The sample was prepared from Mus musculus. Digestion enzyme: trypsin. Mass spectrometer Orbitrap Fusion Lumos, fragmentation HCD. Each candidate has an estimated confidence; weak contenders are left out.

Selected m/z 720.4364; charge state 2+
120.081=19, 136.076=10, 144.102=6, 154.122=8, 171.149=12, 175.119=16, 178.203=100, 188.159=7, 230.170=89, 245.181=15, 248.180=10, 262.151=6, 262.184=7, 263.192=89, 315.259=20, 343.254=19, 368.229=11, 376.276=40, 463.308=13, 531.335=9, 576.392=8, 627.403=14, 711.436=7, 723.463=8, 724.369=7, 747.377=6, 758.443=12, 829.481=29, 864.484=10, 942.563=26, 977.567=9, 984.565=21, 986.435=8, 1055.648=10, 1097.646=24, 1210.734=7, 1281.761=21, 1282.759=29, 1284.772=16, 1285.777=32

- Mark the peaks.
  120.081 (imm(F)); 230.170 (whole tag); 315.259 (a1); 343.254 (b1); 376.276 (y1); 463.308 (y2); 531.335 (b3); 576.392 (y3); 711.436 (precursor-H2O(2+)); 723.463 (y4); 864.484 (b5); 977.567 (b6)

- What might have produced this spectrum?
  1) [TMT6plex]-ITSWFLSK[TMT6plex] | 99%

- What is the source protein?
  Phosphatidylinositol 3,4,5-trisphosphate 5-phosphatase 1 (Inpp5d, Q9ES52), residues 425 to 432.

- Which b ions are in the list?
  b1, b3, b5 and b6.